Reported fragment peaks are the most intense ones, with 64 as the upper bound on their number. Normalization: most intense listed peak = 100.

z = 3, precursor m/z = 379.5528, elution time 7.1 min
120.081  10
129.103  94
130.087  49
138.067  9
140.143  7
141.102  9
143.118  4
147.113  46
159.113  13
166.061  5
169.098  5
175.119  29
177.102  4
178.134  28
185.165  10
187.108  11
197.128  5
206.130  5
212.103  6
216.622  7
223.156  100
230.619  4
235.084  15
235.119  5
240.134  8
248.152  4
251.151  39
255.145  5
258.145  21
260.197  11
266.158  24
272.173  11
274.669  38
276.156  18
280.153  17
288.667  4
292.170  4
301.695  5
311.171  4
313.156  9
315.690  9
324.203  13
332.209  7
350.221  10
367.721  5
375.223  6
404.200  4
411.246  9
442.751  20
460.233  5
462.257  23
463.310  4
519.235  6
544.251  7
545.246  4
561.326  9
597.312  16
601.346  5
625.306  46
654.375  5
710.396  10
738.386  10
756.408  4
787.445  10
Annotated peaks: 147.113 -> y1, 276.156 -> y2, 375.223 -> y3, 462.257 -> y4, 561.326 -> y5, 288.667 -> b5^2, 129.103 -> y1-H2O, 130.087 -> y1-NH3, 258.145 -> y2-H2O, 248.152 -> b2-H2O, 460.233 -> b4-NH3, 230.619 -> b4-NH3^2, 280.153 -> b5-NH3^2, 311.171 -> internal PNV
Possible identities:
  HKPNVVSVEK - 99%
Mods: none
Formula: C50H85N15O15
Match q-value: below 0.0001
From protein: Tyrosine-protein kinase JAK1 (JAK1, P23458)
Location: 327-336
Species: Homo sapiens
Stretches of unproven order: H1-V5

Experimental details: This one is from Homo sapiens. The sample: strain: Panc-1; material: pancreatic ductal adenocarcinoma cells; treatment: pull-down with bait Flag-PAI-1; extract: anti-Flag immunoprecipitate. Digestion enzyme: trypsin. How were the spectra acquired? On Q Exactive Plus, using HCD.